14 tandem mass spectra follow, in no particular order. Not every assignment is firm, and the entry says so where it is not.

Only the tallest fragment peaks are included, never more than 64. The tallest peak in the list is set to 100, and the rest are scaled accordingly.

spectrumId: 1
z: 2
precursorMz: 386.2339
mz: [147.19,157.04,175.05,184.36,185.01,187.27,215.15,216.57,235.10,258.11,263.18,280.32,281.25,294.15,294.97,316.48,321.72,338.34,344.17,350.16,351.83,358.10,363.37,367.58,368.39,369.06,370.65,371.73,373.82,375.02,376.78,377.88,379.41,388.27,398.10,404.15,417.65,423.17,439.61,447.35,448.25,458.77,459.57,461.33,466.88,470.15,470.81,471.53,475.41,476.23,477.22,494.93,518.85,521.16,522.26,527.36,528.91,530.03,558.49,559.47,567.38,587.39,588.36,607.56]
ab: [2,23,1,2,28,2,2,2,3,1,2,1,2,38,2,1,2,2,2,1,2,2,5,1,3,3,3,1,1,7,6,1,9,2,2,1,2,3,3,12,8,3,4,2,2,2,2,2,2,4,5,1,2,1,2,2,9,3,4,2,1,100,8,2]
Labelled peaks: no assignments
Sequence: no peptide assigned

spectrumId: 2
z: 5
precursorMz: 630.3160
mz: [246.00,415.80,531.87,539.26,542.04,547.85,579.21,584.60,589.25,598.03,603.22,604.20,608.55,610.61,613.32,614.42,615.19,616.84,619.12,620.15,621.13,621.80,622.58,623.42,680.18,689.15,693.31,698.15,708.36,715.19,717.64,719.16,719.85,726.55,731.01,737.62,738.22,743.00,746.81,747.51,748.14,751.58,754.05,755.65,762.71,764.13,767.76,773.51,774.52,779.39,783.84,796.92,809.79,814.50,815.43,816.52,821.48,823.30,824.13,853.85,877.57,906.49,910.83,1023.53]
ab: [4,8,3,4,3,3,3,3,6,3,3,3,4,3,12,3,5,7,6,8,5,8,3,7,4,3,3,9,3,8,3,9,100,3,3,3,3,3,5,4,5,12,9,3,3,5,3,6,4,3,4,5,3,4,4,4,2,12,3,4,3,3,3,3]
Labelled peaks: no assignments
Sequence: not identified

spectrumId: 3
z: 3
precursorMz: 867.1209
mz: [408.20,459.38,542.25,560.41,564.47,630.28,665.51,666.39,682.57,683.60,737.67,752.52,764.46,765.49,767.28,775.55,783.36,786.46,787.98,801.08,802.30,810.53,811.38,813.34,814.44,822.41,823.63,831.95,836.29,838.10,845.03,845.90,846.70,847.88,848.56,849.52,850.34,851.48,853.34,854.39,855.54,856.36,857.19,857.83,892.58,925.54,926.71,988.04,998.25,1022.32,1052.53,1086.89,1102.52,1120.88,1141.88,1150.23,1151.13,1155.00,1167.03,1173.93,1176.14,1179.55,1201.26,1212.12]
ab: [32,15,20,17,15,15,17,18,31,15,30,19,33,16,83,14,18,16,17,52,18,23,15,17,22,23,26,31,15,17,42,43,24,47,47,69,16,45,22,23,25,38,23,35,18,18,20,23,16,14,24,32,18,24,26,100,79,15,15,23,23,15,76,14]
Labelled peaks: [(564.47, "y4+"), (665.51, "y12++"), (764.46, "y6+"), (765.49, "y6+ iso1"), (801.08, "y21+++"), (892.58, "y7+"), (1052.53, "y18++"), (1086.89, "y9+"), (1141.88, "b10+"), (1150.23, "y20++"), (1173.93, "y10+")]
Sequence: AQTPVQSC[Carbamidomethyl]RLEGVSGHKEAYILR - high, 99%

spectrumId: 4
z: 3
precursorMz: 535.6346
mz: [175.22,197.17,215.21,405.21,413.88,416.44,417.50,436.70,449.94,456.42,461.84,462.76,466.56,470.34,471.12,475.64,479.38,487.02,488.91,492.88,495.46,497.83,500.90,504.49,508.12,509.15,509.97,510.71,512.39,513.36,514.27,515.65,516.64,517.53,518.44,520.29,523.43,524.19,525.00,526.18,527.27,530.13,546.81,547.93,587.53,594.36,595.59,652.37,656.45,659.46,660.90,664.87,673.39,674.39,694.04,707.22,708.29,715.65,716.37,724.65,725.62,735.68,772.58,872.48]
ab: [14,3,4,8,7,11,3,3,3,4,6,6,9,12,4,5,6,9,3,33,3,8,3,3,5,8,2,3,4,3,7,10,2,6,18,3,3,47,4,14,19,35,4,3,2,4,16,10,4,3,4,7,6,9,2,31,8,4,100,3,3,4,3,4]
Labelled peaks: no assignments
Sequence: no peptide assigned

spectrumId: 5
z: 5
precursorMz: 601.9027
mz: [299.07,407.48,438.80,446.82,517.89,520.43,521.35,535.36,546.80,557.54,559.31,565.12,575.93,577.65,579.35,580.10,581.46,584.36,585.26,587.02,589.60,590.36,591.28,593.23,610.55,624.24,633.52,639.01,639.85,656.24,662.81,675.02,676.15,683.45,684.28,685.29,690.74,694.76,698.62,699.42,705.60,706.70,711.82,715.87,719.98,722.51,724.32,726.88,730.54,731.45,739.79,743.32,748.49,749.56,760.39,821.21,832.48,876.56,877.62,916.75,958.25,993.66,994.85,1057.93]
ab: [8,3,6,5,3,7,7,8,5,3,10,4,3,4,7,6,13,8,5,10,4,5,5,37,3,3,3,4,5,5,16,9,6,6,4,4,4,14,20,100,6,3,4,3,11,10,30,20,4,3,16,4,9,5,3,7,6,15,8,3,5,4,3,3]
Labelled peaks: no assignments
Sequence: not identified

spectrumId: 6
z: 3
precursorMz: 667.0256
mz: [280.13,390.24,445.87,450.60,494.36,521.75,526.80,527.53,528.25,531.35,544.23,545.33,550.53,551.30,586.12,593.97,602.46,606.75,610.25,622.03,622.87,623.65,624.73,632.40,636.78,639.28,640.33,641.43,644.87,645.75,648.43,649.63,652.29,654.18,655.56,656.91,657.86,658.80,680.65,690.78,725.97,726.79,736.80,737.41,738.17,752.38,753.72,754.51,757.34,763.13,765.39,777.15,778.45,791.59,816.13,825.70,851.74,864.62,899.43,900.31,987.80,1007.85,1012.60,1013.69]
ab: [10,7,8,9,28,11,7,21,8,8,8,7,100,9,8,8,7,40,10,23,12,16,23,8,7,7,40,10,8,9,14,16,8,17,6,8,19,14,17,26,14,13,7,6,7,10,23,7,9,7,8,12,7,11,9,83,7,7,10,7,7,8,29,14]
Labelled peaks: [(280.13, "b3+"), (390.24, "y4+"), (445.87, "y8++"), (450.60, "b10++"), (527.53, "y5+"), (531.35, "b6-H2O+"), (550.53, "y16+++"), (602.46, "b7-H2O+"), (606.75, "y18+++"), (622.03, "y12++"), (640.33, "y6+"), (641.43, "y6+ iso1"), (680.65, "b14++"), (690.78, "y13++"), (725.97, "y14++"), (753.72, "y7+"), (757.34, "b8+"), (899.43, "b10+"), (900.31, "b10+ iso1"), (987.80, "y9+"), (1012.60, "b11+"), (1013.69, "b11+ iso1")]
Sequence: [Ammonia-loss]-QAPAPTAHAALPHLLHASGR - high, 99%

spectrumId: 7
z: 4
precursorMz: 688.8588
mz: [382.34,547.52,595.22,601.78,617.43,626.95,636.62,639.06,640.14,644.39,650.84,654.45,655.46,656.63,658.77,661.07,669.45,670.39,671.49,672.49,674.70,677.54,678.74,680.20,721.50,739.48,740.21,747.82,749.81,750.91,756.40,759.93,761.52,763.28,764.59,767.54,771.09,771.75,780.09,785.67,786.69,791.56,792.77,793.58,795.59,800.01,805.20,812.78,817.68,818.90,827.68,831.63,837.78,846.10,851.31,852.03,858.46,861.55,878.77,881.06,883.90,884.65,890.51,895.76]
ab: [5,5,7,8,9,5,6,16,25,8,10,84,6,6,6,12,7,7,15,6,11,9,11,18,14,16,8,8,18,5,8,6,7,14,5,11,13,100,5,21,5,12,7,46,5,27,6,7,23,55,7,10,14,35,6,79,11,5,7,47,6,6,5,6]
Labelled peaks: no assignments
Sequence: no confident match

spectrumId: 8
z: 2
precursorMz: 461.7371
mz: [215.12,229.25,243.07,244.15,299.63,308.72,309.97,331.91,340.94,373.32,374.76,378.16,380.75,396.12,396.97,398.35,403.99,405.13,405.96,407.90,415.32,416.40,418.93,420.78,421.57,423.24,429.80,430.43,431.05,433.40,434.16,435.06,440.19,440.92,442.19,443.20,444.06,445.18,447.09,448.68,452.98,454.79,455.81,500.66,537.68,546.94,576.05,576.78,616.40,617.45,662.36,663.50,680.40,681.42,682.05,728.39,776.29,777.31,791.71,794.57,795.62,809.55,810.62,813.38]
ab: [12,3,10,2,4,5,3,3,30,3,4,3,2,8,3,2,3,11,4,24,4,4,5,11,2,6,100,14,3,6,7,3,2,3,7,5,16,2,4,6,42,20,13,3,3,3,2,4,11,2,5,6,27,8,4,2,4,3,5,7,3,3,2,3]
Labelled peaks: [(215.12, "a2+"), (243.07, "b2+"), (340.94, "y5++"), (405.13, "y6++"), (452.98, "precursor-H2O++"), (662.36, "y5-H2O+"), (680.40, "y5+"), (681.42, "y5+ iso1"), (776.29, "b6+")]
Sequence: LERM[Oxidation]ETK - medium, 80%

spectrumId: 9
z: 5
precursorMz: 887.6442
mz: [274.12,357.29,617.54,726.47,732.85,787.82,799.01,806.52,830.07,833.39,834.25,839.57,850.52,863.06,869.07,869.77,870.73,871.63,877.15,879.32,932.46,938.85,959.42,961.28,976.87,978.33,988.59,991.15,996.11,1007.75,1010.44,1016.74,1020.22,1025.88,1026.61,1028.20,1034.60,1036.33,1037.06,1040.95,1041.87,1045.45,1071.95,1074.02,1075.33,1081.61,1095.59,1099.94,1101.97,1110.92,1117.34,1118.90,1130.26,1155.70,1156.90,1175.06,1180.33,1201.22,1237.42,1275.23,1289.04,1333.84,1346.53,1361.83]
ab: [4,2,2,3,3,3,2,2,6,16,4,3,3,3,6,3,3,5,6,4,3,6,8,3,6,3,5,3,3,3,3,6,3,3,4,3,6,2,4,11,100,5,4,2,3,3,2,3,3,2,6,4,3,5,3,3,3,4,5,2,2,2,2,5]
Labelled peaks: no assignments
Sequence: no reliable match

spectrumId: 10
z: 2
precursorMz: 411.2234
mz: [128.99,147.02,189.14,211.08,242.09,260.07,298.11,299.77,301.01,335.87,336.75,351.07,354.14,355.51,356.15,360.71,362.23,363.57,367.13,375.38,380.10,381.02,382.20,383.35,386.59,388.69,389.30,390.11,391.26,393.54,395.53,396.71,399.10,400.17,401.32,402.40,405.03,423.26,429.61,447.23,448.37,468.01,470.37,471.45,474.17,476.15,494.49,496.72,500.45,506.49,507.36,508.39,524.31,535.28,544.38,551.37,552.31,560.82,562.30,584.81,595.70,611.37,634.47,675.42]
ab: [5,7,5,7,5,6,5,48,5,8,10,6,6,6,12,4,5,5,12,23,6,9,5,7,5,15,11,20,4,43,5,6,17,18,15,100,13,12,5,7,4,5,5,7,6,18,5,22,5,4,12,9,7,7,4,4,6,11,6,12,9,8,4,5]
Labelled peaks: [(147.02, "y1+"), (211.08, "b2+"), (260.07, "y2+"), (298.11, "b3+"), (399.10, "b4+"), (402.40, "precursor-H2O++"), (423.26, "y3+"), (507.36, "y4-NH3+"), (524.31, "y4+"), (562.30, "b5+"), (611.37, "y5+"), (675.42, "b6+")]
Sequence: [Dehydrated]-EVSTYIK - high, 99%

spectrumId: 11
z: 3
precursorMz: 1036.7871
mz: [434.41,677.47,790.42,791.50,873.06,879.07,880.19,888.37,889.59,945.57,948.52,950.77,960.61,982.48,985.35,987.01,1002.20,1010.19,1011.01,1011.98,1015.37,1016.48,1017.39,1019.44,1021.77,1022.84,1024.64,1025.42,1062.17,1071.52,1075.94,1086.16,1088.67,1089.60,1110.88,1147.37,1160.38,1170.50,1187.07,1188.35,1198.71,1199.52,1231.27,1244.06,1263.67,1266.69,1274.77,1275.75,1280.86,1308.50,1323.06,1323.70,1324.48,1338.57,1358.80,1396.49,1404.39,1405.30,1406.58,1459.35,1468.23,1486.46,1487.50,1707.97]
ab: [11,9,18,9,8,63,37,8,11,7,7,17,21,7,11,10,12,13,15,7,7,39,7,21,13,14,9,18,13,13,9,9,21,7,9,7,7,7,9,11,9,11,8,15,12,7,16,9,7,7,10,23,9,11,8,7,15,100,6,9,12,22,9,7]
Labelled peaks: [(434.41, "y3+"), (677.47, "y5+"), (790.42, "y6+"), (791.50, "y6+ iso1"), (879.07, "y14-H2O++"), (888.37, "y14++"), (889.59, "y7+"), (960.61, "y8+"), (1002.20, "b15-H2O++"), (1011.01, "b15++"), (1016.48, "b7-NH3+"), (1017.39, "b7-NH3+ iso1"), (1088.67, "y9+"), (1089.60, "y9+ iso1"), (1110.88, "b17++"), (1160.38, "b18++"), (1263.67, "b9+"), (1274.77, "y10+"), (1275.75, "y10+ iso1"), (1280.86, "b20++"), (1323.06, "y21++"), (1486.46, "y23++")]
Sequence: HYYFC[Carbamidomethyl]MMTEAEQDKWQAVLQDC[Carbamidomethyl]VR - high, 99%

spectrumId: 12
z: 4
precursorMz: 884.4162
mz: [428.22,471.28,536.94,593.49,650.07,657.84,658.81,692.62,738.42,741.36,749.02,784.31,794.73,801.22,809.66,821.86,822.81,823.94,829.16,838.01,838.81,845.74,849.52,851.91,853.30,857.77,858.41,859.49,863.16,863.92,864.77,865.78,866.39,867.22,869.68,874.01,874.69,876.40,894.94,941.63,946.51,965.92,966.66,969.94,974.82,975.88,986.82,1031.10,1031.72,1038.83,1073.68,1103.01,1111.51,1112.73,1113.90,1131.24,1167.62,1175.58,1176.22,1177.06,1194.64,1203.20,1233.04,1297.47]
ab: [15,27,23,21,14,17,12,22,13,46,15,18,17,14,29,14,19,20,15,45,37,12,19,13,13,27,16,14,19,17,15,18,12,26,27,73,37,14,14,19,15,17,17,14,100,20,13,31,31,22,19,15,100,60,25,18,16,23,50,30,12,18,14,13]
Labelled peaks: no assignments
Sequence: unidentified

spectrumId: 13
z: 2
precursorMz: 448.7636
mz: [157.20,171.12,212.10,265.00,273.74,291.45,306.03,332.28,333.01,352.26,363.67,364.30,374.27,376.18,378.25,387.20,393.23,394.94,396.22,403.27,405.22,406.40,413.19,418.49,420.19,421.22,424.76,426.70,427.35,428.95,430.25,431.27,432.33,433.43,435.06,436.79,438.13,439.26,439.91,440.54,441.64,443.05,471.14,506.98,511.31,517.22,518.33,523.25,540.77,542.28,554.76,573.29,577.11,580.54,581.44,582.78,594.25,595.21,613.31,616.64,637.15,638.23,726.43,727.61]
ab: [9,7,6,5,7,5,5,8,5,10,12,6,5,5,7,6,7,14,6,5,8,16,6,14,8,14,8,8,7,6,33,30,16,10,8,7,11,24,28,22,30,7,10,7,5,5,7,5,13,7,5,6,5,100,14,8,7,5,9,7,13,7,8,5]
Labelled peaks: no assignments
Sequence: not identified

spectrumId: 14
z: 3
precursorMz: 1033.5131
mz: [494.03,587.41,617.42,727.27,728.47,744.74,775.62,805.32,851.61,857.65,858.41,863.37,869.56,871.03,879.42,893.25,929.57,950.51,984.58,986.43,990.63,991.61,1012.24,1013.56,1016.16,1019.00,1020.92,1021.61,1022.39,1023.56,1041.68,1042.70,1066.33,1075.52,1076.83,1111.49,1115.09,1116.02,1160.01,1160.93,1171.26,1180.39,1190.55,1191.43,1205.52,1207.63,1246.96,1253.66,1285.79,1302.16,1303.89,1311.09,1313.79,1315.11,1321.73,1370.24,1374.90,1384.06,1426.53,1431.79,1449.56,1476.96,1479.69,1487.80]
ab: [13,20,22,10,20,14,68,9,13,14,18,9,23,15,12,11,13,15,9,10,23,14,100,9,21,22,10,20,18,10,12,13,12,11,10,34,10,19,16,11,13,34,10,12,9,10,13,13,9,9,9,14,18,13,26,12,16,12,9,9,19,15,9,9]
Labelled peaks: no assignments
Sequence: no reliable match

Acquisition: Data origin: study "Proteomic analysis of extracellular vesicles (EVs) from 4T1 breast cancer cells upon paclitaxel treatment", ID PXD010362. The material is from Mus musculus. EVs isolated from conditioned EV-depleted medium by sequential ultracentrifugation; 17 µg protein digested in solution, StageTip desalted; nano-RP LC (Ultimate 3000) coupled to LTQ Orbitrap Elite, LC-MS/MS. Instrument = LTQ Orbitrap Elite. Fragment tolerance: 0.5 m/z.